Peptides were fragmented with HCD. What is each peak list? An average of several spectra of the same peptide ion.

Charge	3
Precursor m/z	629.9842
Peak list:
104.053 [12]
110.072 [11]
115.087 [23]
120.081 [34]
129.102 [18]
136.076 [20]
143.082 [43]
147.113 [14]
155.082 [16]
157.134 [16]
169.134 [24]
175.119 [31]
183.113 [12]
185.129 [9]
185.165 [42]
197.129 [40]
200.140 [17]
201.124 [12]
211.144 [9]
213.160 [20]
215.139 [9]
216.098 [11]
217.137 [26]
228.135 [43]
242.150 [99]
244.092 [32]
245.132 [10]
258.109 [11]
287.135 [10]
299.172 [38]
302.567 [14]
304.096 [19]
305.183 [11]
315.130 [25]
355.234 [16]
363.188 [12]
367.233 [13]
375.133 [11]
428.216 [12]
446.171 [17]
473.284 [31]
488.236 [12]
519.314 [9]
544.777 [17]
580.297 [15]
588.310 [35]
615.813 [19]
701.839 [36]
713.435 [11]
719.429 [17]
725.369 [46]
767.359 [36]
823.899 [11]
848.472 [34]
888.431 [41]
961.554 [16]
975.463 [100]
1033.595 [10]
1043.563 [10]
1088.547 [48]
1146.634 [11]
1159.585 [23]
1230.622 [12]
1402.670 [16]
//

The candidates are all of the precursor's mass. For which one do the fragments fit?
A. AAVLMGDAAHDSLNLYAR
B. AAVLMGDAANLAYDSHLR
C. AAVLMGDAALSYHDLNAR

C, namely AAVLMGDAALSYHDLNAR.

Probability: 0.99
Marked peaks: {"175.12": "y1", "473.28": "y4", "588.31": "y5", "725.37": "y6", "363.19": "y6^2", "888.43": "y7", "975.46": "y8", "488.24": "y8^2", "1088.55": "y9", "544.78": "y9^2", "1159.59": "y10", "580.30": "y10^2", "1230.62": "y11", "615.81": "y11^2", "1402.67": "y13", "701.84": "y13^2", "767.36": "y14^2", "823.90": "y15^2", "143.08": "b2", "242.15": "b3", "355.23": "b4", "115.09": "a2", "157.13": "internal AL-28", "183.11": "internal LS-18", "185.13": "internal AL", "185.17": "internal VL-28", "200.14": "internal LN-28", "201.12": "internal LS", "213.16": "internal VL", "217.14": "internal LM-28", "228.14": "internal LN", "244.09": "internal GDA", "245.13": "internal LM", "258.11": "internal DAA", "299.17": "internal LNA", "304.10": "internal MGD", "315.13": "internal GDAA", "375.13": "internal MGDA", "104.05": "immonium M", "110.07": "immonium H", "136.08": "immonium Y"}